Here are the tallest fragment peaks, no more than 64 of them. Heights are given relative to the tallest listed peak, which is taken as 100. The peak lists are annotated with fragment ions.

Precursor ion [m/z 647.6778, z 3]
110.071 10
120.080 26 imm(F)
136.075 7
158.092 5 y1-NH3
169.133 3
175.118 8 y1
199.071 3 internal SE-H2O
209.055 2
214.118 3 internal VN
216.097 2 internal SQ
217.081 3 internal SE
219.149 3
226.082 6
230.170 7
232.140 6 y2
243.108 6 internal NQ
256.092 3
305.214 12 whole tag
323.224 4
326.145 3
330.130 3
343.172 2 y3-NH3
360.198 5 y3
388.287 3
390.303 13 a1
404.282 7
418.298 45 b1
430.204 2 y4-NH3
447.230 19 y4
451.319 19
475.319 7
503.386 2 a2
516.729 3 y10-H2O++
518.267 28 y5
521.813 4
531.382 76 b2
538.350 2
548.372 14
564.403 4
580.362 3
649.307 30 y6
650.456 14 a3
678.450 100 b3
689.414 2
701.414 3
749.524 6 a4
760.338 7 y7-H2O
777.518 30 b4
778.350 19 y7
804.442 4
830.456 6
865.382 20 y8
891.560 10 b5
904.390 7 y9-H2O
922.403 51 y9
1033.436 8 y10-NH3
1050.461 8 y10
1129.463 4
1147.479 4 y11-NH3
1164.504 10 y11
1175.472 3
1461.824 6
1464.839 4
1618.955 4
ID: [TMTpro]-ILFVNQGSEMASQGR (99%)
Calculated mass: 1940.0110 Da
Precursor mass error: +0.3 ppm
Matched intensity: 80%
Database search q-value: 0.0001
Species: Mus musculus
Precursor neutral mass: 1940.012 Da
Stretches of unproven order: none

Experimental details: The sample under study is from Mus musculus. Sample details: material: chondrocytes; extract: total protein (unenriched); fraction: 04. Digestion enzyme: trypsin. The mass spectrometer used for acquisition was Orbitrap Fusion Lumos.